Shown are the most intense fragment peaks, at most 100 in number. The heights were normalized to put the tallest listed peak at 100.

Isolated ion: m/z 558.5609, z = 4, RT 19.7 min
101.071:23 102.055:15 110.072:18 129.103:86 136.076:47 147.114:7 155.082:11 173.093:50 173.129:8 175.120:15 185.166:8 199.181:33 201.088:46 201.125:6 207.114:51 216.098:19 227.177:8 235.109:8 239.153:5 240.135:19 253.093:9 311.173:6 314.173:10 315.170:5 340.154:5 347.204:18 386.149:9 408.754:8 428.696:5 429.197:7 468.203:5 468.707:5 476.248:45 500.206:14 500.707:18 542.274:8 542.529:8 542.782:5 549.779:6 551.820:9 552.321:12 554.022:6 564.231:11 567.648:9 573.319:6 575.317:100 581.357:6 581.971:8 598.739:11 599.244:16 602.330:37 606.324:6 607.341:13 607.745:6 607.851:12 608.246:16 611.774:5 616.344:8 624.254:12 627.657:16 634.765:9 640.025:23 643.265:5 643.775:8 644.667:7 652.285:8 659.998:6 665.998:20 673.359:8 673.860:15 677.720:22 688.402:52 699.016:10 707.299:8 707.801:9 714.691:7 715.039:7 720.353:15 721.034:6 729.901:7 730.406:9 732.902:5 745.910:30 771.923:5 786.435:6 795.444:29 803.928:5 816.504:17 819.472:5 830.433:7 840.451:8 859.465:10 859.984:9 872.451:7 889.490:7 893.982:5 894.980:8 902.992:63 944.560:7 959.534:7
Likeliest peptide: AELISQVAEKTELTKKDAEK, very likely
Modifications: none | Molecular formula: C96H167N25O35 | Intensity explained: 31% | Cleavages seen: 7 of 19 | Protein: DNA-binding protein HU-beta (SAMN02745219_01013, A0A1M6DV52) | Measured neutral mass: 2230.214 Da | Residues whose order the peaks leave open: A1-E2, A8-E19
Marked peaks: 147.11 y1 | 745.91 y13++ | 795.44 y14++ | 573.32 y15+++ | 902.99 y16++ | 602.33 y16+++ | 959.53 y17++ | 640.03 y17+++ | 677.72 y18+++ | 201.09 b2 | 314.17 b3 | 129.10 y1-H2O | 786.44 y14-H2O++ | 893.98 y16-H2O++ | 173.09 a2 | 315.17 int. SQV | 101.07 imm(Q) | 102.06 imm(E)
Probable co-eluting peptide: AYDHHM(+15.99)LDQSAQKIVETAR/4 at m/z 558.02, with 175.12 y1 | 235.11 b2 | 347.20 y3 | 476.25 y4 | 575.32 y5 | 624.25 b5 | 688.40 y6 | 816.50 y7 | 944.56 y8

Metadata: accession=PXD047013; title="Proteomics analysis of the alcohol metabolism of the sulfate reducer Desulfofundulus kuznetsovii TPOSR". The material is from Desulfofundulus sp. TPOSR. The study asks which enzymes a newly isolated thermophilic sulfate reducer uses to oxidise methanol, since its methyl transferase operon is incomplete. Cells were grown with sulfate and methanol, ethanol or lactate as electron donor, in medium with or without cobalt and vitamin B12, and whole-cell proteomes were compared by label-free quantification. Sample conditions: strain: TPOSR (DSM 110707); genome: GCF_011393055.1; material: cells; treatment: lactate (20 mM) as electron donor; time: mid-exponential phase. The peptides result from digestion with trypsin. How were the spectra acquired? On Orbitrap Exploris 480, using HCD.